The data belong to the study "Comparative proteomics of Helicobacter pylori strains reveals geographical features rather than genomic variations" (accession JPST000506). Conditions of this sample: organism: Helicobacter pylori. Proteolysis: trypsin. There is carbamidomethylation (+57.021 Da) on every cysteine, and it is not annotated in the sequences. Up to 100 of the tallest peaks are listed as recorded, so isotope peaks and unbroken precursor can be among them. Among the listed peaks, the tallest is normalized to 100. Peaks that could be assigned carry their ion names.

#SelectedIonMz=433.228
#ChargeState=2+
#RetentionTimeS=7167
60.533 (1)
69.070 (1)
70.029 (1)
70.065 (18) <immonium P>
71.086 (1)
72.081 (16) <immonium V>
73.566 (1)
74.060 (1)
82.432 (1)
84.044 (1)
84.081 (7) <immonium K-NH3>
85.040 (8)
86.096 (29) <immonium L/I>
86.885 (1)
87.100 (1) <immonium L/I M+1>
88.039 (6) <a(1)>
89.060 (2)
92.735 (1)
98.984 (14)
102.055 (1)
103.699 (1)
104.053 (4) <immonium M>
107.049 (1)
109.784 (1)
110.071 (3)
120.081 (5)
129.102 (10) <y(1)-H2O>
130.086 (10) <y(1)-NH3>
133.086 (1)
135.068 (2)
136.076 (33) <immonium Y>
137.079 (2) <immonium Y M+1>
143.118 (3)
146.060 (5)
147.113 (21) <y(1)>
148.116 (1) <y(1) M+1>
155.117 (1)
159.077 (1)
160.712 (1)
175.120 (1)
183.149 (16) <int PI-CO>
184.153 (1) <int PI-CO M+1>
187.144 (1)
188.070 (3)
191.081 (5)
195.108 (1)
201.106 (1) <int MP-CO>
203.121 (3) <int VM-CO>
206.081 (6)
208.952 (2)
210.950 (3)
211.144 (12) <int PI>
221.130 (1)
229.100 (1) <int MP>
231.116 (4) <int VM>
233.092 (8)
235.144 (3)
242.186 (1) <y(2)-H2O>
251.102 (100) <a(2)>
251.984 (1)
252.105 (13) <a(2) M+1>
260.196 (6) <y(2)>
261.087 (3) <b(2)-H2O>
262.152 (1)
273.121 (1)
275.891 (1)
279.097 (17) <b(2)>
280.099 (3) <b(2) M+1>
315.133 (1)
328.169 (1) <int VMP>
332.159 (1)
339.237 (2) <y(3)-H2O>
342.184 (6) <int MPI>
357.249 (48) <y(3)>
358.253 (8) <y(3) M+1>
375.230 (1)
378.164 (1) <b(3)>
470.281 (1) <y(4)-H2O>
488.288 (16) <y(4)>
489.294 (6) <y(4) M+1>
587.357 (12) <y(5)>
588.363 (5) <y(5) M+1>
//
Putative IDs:
1. DYVMPIK [0.99]
Modifications: none
Elemental formula: C40H64N8O11S
Theoretical neutral mass: 864.4415 Da
Cleavages seen: 5 of 6
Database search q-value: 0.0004
Order not fixed by the main ion series: D1-Y2